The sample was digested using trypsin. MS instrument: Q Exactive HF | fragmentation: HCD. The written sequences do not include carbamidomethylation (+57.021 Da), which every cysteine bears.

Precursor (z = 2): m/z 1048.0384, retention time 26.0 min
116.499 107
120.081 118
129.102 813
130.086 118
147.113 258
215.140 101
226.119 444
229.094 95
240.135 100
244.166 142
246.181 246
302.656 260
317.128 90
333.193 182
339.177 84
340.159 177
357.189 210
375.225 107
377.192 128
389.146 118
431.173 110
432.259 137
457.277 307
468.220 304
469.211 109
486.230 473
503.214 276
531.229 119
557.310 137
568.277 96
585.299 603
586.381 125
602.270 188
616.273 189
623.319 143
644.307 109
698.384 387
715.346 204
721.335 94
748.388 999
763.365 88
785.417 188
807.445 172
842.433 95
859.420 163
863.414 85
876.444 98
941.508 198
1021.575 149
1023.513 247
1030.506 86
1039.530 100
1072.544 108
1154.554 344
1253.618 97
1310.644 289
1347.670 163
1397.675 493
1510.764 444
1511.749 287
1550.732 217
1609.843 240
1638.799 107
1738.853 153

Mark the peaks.
y1 = 147.113 | y2 = 246.181 | y3 = 375.225 | y6 = 748.388 | y7 = 876.444 | y8 = 1023.513 | y9 = 1154.554 | y10 = 1253.618 | y11 = 1310.644 | y12 = 1397.675 | y13 = 1510.764 | y14 = 1609.843 | y15 = 1738.853 | b3 = 229.094 | b4 = 357.189 | b5 = 486.230 | b6 = 585.299 | b7 = 698.384 | b8 = 785.417 | b9 = 842.433 | b10 = 941.508 | b11 = 1072.544 | b13 = 1347.670 | y1-H2O = 129.102 | y1-NH3 = 130.086 | y7-NH3 = 859.420 | b4-H2O = 339.177 | b4-NH3 = 340.159 | b5-H2O = 468.220 | b6-NH3 = 568.277 | int QP = 226.119 | int PFEE = 503.214 | immonium F = 120.081

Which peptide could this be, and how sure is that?
- GGNKEVLSGVMFQPFEEVK, 99%